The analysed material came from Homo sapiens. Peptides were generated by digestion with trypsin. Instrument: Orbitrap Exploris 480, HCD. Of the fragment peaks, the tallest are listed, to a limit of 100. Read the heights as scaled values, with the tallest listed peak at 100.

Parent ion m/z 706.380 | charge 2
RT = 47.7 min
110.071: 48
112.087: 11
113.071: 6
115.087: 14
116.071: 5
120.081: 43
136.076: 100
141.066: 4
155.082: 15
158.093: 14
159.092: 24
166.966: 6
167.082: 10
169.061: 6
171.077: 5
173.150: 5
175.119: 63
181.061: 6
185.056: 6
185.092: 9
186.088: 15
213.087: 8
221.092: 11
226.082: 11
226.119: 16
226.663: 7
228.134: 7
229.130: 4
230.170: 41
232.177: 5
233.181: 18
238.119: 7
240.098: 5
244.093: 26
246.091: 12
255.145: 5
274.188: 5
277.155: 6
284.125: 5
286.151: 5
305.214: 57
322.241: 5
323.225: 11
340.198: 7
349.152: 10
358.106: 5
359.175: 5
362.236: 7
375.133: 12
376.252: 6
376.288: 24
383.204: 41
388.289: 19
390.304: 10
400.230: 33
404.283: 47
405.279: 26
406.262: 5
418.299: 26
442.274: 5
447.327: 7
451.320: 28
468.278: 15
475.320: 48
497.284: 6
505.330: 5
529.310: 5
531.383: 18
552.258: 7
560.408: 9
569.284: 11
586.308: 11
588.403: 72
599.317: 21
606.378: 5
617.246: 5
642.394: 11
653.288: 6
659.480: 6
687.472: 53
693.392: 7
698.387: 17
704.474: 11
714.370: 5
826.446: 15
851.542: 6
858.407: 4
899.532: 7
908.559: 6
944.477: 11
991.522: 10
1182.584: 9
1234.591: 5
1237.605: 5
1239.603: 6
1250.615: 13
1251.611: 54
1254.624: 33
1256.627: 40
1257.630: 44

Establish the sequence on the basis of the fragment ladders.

From precursor m/z 706.380 and charge 2+, the neutral mass comes to 1410.745 Da.

Beginning at water plus a proton (19.018), read the y ions from the C-terminus:
y1 175.119: +156.101 = R
y? 400.230: +225.111 = tentatively P + Q, order unknown
y? 586.308: +186.078 = W
y? 714.370: +128.062 = Q
y? 944.477: +230.107 = tentatively E + T, or M + V, order unknown
The whole peptide (MH+) lies 467.28 above the last y ion, matching Y with the terminal +304.21

b-ion series, N-terminus onward, starting at 1.007 (a proton):
b1 468.278: +467.271 = Y with the terminal +304.21
b2 599.317: +131.039 = M
b3 698.387: +99.070 = V
b4 826.446: +128.059 = Q

The steps fix (+304.21)-YMVQW{225.111}R, where a mass stands for residues that they leave open.

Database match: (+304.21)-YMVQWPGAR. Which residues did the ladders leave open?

225.111 Da is PGA, whose residues add up to 225.111.
Whole peptide: calculated 1410.740 Da, measured 1410.745.

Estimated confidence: 99%
Peak annotations: immonium R-NH3 = 112.087; immonium Y = 136.076; y1-NH3 = 158.093; immonium W = 159.092; y1 = 175.119; int. PGA = 226.119; y2-NH3 = 229.130; y3-NH3 = 286.151; intact tag = 305.214; int. MVQ = 359.175; y4-NH3 = 383.204; y4 = 400.230; b1 = 468.278; y5-NH3 = 569.284; y5 = 586.308; b2 = 599.317; b3 = 698.387; y6 = 714.370; b4 = 826.446; y8 = 944.477